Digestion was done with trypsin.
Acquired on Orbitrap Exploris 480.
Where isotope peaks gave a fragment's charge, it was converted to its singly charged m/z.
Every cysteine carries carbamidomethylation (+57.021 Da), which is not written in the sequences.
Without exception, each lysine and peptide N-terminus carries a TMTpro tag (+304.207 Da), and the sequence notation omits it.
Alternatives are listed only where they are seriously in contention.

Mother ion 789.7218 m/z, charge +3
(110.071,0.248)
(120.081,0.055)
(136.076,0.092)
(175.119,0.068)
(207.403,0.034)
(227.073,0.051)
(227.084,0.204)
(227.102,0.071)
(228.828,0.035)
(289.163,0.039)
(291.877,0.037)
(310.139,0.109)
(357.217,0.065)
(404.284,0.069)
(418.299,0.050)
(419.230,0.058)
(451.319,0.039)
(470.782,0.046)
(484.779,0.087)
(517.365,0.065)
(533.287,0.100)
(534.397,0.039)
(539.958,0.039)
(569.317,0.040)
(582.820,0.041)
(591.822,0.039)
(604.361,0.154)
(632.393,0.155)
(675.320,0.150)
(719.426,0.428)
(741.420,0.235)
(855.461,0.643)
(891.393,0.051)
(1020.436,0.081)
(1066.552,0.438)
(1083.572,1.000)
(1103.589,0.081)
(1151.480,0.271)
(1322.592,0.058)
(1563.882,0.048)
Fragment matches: y1 +R (175.119) | y2 +N (289.163) | y5 +WAE (675.320) | y7 +TD (891.393) | y8 +E (1020.436) | y9 +M (1151.480) | b1 +V (404.284) | b2 +I (517.365) | b3 +D (632.393) | b4 +S (719.426) | b8 (1103.589)
Rank 1: VIDSPETGIMETDWAENR
Est. probability: 99%
Mods: only the fixed ones
Monoisotopic mass: 2366.1385 Da
Mass error: +2.1 ppm
Matched intensity: 26%
Bonds covered: 11 of 17